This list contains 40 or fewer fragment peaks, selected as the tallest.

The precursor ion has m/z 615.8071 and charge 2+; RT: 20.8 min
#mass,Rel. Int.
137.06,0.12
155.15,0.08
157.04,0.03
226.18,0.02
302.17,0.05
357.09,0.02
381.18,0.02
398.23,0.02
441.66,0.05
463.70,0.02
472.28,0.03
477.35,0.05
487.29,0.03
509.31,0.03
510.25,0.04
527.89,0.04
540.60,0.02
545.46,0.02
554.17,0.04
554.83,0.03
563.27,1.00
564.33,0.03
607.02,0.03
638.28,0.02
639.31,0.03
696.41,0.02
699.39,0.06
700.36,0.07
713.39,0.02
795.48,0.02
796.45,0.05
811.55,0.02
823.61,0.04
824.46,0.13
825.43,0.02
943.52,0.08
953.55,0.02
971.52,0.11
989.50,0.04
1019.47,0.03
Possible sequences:
#1 NPPPNSDPNLR[Label:13C(6)15N(4)] | 35%
Ions assigned: [(509.31, "y4"), (510.25, "y9²⁺"), (1019.47, "y9")]

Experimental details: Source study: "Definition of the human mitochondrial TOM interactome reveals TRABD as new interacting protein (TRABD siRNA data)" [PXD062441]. Source species: Homo sapiens. Experimental condition: strain: HEK293 Flp-In T-REx; material: whole cell lysate; medium: SILAC DMEM high glucose with 10% dialyzed FBS; time: 72 h after siRNA transfection; silac mix: TRABD siRNA versus non-targeting siRNA. Digestion protease: trypsin. The measurements used Orbitrap Ascend as the mass spectrometer and HCD for fragmentation. Fragment masses are of low resolution, good to about 0.5 m/z.